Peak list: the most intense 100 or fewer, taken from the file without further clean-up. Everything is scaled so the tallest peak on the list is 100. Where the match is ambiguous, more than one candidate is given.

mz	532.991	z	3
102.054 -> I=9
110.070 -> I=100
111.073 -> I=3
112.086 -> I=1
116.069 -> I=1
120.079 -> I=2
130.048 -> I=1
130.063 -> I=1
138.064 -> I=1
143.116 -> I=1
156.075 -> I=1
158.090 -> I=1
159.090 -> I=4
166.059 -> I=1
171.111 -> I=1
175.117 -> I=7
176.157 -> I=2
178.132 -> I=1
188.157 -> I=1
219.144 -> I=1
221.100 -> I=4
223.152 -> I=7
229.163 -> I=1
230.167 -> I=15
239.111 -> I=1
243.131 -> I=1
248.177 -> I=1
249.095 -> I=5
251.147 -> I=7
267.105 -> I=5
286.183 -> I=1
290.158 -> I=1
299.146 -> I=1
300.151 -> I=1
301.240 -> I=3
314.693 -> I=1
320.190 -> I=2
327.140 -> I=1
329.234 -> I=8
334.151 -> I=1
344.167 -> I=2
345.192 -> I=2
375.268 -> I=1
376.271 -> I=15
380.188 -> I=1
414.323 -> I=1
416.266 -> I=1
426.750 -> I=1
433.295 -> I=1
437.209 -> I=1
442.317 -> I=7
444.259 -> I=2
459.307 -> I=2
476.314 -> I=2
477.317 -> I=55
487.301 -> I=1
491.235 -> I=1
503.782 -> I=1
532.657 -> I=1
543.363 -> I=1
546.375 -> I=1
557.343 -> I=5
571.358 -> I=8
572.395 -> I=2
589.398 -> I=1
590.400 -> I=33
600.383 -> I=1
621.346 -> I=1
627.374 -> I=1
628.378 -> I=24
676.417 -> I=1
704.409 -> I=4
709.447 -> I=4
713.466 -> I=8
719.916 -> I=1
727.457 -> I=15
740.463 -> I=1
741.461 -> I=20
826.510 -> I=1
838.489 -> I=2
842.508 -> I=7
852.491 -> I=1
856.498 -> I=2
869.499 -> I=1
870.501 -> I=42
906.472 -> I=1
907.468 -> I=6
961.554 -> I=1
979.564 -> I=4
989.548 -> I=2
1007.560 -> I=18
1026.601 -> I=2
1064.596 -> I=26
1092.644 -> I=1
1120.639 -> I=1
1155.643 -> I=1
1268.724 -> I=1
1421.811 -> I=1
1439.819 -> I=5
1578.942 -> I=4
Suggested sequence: [+229.1629]-VLEGLEHLTK[+229.1629]
How sure: high
Chemical formula: C67[13C]8H127N15[15N]2O20
Cleavages seen: 9 of 9
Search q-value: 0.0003
From protein: Protein phosphatase 1 regulatory subunit 7 (NEMVEDRAFT_v1g181969, A7RU20)
Protein positions: 151-160
Order taken from the database: none
Peak assignments:
110.07 imm H
477.32 y2
870.50 b6
590.40 y3
628.38 b4
741.46 b5
1007.56 b7
727.46 y4
230.17 cleaved tag
376.27 y1
102.05 imm E
329.23 b1
571.36 b3
713.47 a5
251.15 internal HL
442.32 b2
223.15 internal HL-CO
842.51 a6
267.11 internal EH
249.10 internal EH-H2O
979.56 a7
709.45 y4-H2O
301.24 a1
111.07 imm H isotope
459.31 y2-H2O
838.49 y5-H2O
572.40 y3-H2O
856.50 y5
1026.60 y7
989.55 b7-H2O
1120.64 b8
380.19 internal LEH
300.15 internal LEG
239.11 internal EH-CO
143.12 internal GL-CO
1268.72 y9
600.38 a4
243.13 internal LE
1092.64 a8
543.36 a3
171.11 internal GL
852.49 b6-H2O
414.32 a2
437.21 internal GLEH
1155.64 y8

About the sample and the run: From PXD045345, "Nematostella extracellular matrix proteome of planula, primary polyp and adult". Source species: Nematostella vectensis. The digesting enzyme was trypsin. The peptides were measured on Q Exactive.